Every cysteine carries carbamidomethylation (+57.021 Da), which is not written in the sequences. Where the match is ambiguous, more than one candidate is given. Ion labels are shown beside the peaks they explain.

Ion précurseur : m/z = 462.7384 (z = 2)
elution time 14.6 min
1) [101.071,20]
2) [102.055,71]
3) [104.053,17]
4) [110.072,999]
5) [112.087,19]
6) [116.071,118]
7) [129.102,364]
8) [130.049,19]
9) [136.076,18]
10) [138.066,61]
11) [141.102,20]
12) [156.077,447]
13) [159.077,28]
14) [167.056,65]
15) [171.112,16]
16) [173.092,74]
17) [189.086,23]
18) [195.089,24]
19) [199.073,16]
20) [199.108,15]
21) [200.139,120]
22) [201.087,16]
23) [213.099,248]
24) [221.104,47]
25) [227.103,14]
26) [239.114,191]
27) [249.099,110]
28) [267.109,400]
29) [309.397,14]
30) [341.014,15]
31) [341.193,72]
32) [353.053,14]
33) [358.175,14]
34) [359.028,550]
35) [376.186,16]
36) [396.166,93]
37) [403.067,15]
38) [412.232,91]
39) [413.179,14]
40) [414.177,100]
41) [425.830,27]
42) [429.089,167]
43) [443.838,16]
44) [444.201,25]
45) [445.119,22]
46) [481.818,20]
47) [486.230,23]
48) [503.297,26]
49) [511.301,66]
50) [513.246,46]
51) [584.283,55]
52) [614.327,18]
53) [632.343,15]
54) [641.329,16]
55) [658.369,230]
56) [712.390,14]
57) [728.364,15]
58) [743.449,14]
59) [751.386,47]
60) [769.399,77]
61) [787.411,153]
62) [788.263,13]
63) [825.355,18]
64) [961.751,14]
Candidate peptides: not identified
Observed mass: 923.462 Da

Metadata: Sample origin: Homo sapiens. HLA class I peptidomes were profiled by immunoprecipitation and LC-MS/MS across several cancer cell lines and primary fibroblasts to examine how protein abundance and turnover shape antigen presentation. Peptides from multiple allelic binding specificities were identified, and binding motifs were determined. Fragmentation mode: HCD.